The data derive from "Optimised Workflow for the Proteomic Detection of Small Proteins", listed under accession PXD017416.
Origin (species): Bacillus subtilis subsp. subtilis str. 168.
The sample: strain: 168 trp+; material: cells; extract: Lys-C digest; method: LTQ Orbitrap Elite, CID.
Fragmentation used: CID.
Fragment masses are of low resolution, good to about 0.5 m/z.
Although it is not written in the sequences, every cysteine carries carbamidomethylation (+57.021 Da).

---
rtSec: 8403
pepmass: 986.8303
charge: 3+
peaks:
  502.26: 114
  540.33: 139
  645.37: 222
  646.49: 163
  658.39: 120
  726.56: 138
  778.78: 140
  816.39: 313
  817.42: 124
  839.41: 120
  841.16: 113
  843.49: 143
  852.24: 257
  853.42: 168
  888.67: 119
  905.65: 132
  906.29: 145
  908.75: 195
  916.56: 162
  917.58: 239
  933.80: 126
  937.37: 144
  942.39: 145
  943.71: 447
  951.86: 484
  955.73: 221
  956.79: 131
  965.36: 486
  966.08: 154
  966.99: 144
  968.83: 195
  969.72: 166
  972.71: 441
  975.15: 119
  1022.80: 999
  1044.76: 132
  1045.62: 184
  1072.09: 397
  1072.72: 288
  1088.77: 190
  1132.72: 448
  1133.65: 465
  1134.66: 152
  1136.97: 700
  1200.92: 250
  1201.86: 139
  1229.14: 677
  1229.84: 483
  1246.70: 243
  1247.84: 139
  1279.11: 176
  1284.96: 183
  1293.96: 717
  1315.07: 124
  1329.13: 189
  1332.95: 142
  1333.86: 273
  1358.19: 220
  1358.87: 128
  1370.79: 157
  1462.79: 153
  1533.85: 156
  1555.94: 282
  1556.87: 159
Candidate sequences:
1. [+43.0058]-SLEEGQEVSFEIVEGNRGPQASNVVKL, 0.30
Annotation: 1022.80 = y19++, 1293.96 = y24++, 1136.97 = y21++, 1229.14 = y23++, 943.71 = y26+++, 1072.09 = y20++, 816.39 = b7+, 1200.92 = y22++, 955.73 = y9+, 1358.19 = y25++, 905.65 = y17++, 956.79 = y9+ iso1, 817.42 = b7+ iso1, 502.26 = b4+, 841.16 = y16++